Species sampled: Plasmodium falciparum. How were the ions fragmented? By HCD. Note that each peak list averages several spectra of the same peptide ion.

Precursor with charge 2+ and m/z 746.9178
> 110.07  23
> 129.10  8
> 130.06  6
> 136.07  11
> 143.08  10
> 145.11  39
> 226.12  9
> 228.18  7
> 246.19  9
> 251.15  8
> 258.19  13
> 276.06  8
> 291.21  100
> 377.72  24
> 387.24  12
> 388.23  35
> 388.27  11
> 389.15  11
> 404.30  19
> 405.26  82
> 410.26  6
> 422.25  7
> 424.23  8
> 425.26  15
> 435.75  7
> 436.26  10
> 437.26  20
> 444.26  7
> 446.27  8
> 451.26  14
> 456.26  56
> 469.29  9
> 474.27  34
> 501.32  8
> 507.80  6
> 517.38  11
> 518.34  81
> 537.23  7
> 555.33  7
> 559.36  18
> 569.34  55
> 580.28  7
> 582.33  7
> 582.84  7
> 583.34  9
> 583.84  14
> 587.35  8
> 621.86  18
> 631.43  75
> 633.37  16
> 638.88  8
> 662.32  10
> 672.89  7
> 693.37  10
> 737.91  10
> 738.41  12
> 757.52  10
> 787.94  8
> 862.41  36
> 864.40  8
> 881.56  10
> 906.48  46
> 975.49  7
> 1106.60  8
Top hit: (itraq4)-IESIC(cam)DLLNK(itraq4)
Confidence in the match: 99%
Theoretical neutral mass: 1491.8211 Da
Bond coverage: 8 of 9
Residues whose order the peaks leave open: C5-D6
Assigned peaks: 291.21 y1; 405.26 y2; 518.34 y3; 631.43 y4; 906.48 y6; 1106.60 y8; 258.19 b1; 387.24 b2; 474.27 b3; 587.35 b4; 862.41 b6; 975.49 b7; 388.23 y2-NH3; 501.32 y3-NH3; 456.26 b3-H2O; 569.34 b4-H2O; 446.27 a3; 559.36 a4; 737.91 precursor-H2O++; 276.06 int C(cam)D; 389.15 int IC(cam)D; 145.11 whole tag; 738.41 precursor-H2O++ iso1